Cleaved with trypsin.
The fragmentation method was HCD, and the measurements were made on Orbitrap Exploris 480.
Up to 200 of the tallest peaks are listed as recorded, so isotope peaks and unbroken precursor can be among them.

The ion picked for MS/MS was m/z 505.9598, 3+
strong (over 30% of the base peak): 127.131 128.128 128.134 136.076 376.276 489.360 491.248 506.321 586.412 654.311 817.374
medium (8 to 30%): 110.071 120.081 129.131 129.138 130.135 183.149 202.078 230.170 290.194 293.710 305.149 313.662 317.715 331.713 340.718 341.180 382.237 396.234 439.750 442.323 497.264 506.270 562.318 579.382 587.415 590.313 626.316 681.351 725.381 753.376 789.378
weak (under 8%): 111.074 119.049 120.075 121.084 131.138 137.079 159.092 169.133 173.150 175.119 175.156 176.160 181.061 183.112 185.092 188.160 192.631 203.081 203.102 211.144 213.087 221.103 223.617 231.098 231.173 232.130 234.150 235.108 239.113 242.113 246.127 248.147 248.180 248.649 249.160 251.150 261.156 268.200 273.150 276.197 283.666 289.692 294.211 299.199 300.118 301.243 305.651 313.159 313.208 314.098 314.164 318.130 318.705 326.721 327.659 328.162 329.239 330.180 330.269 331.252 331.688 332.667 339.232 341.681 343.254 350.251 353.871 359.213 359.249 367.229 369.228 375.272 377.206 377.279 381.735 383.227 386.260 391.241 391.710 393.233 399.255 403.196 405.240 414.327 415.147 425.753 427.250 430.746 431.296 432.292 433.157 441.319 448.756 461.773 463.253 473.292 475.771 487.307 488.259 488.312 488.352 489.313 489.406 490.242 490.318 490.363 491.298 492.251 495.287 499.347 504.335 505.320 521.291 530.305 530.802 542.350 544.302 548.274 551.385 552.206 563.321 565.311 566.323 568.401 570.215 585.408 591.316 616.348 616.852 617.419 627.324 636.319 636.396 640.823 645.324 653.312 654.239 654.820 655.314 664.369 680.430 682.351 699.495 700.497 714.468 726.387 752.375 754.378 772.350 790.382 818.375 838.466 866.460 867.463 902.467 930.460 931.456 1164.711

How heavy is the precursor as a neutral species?
Take the m/z, subtract 1.00728, multiply what remains by 3, and you get 1514.858 Da.

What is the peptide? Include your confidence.
[TMT6plex]-M[Oxidation]NYYLPLK[TMT6plex]
Estimated probability: 99%

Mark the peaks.
127.131 tag reporter, 128.128 tag reporter, 128.134 tag reporter, 129.131 tag reporter, 129.138 tag reporter, 130.135 tag reporter, 131.138 tag reporter, 136.076 imm Y, 137.079 imm Y iso1, 183.149 int LP-CO, 211.144 int LP, 230.170 tag ion, 231.173 tag ion iso1, 293.710 y3^2+, 294.211 y3^2+ iso1, 350.251 y4^2+, 359.249 y1-NH3, 376.276 y1, 377.206 b1, 377.279 y1 iso1, 427.250 b2-CH4SO, 463.253 a2, 489.360 y2, 491.248 b2, 492.251 b2 iso1, 568.401 y3-H2O, 586.412 y3, 587.415 y3 iso1, 590.313 b3-CH4SO, 591.316 b3-CH4SO iso1, 626.316 a3, 627.324 a3 iso1, 654.311 b3, 655.314 b3 iso1, 699.495 y4, 700.497 y4 iso1, 753.376 b4-CH4SO, 754.378 b4-CH4SO iso1, 789.378 a4, 790.382 a4 iso1, 817.374 b4, 818.375 b4 iso1, 866.460 b5-CH4SO, 867.463 b5-CH4SO iso1, 902.467 a5, 930.460 b5, 931.456 b5 iso1